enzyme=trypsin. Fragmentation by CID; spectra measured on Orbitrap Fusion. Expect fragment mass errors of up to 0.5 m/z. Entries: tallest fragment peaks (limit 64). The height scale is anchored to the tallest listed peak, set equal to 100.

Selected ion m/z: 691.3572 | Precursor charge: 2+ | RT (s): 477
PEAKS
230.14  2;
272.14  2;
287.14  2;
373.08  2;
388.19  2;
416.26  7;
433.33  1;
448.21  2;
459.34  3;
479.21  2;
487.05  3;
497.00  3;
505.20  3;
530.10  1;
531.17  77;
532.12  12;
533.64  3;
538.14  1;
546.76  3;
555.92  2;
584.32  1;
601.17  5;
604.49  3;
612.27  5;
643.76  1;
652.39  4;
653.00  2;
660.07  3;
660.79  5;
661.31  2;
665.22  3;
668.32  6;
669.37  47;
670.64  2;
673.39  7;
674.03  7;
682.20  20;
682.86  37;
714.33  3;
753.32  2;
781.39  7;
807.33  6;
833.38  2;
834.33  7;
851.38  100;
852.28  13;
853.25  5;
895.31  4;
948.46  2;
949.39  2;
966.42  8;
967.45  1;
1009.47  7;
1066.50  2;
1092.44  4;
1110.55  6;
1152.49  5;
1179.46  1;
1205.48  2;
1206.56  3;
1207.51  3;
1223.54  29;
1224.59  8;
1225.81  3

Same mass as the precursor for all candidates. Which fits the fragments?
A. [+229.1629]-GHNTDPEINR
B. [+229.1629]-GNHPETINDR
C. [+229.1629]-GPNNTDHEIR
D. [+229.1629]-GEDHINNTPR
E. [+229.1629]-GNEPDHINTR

[+229.1629]-GEDHINNTPR, labeled D. Per candidate, the matched b and y ions number 6 for A, 7 for B, 5 for C, 20 for D and 6 for E.

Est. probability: 0.99
Matched peaks: {"272.14": "y2", "287.14": "b1", "373.08": "y3", "388.19": "a2", "416.26": "b2", "531.17": "b3", "532.12": "b3 iso1", "668.32": "b4", "682.20": "precursor-H2O²⁺", "714.33": "y6", "781.39": "b5", "833.38": "y7-H2O", "834.33": "y7-NH3", "851.38": "y7", "852.28": "y7 iso1", "895.31": "b6", "948.46": "y8-H2O", "966.42": "y8", "967.45": "y8 iso1", "1009.47": "b7", "1092.44": "b8-H2O", "1110.55": "b8"}